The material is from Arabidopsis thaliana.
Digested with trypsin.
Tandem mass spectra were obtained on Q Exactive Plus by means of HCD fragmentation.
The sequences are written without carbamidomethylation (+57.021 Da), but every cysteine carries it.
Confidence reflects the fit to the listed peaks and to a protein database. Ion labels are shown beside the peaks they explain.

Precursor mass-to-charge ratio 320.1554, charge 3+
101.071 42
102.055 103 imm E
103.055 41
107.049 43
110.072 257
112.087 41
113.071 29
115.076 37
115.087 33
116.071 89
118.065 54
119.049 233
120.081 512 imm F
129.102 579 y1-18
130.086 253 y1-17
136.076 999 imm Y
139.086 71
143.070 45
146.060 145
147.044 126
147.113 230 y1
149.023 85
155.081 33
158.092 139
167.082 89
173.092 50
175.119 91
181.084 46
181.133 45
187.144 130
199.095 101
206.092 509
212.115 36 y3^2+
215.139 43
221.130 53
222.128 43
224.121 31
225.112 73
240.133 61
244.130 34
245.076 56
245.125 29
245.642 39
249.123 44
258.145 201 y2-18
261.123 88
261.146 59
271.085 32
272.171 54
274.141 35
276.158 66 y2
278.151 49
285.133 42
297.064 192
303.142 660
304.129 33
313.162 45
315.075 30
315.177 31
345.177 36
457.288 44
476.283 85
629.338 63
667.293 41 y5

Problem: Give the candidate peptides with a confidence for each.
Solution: YKDEFEK
Match confidence: 0.90

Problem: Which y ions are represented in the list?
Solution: y1, y2, y3 and y5.

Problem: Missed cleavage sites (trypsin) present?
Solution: 1 missed, following K2.

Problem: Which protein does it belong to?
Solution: 26S proteasome non-ATPase regulatory subunit 12 homolog A (RPN5A, Q9FIB6), residues 314 to 320 (shared; other genes: 2).